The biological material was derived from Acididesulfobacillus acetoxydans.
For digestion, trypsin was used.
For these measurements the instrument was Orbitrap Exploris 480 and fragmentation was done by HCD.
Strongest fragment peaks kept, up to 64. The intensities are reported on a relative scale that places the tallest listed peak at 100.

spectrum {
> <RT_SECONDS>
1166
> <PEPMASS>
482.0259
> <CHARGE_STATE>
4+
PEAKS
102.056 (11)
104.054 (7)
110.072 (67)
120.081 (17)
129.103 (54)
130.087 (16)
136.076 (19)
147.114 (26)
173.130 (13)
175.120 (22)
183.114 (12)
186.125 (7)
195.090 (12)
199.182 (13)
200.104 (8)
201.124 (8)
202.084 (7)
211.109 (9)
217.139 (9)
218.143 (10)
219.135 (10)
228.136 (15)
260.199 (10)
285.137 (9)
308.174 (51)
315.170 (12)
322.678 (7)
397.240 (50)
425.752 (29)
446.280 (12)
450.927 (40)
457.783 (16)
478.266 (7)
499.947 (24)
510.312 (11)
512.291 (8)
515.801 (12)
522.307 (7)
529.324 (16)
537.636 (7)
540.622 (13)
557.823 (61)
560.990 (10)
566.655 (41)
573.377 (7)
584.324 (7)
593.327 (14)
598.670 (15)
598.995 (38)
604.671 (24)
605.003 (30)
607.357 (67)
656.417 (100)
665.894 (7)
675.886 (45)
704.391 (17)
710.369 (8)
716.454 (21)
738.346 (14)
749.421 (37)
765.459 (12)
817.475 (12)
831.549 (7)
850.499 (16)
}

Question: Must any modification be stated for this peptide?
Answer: None to report.

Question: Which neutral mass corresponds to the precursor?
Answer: 1924.074 Da, where the mass equals 4 times (m/z − 1.00728).

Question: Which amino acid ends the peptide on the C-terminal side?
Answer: That is arginine (R).

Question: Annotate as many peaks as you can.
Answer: 175.120 is y1; 529.324 is y4; 457.783 is y8^2+; 522.307 is y9^2+; 557.823 is y10^2+; 607.357 is y11^2+; 675.886 is y12^2+; 450.927 is y12^3+; 749.421 is y13^2+; 499.947 is y13^3+; 566.655 is y15^3+; 604.671 is y16^3+; 228.136 is b2; 315.170 is b3; 584.324 is b16^3+; 512.291 is y4-17; 211.109 is b2-17; 173.130 is SL-28 internal; 183.114 is SL-18 internal; 186.125 is GK internal; 201.124 is SL internal; 202.084 is NS internal; 285.137 is FH internal; 308.174 is HVA internal; 102.056 is Imm-E; 110.072 is Imm-H; 120.081 is Imm-F; 605.003 is y16^3+ M+1

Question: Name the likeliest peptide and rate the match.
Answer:
#1 LNSLFHVAESGKIPTRR 99%

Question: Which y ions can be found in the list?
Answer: y1, y4, y8, y9, y10, y11, y12, y13, y15 and y16.

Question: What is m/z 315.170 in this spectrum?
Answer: At m/z 315.170 the ion is b3, which denotes the first 3 residues (LNS), charge 1+.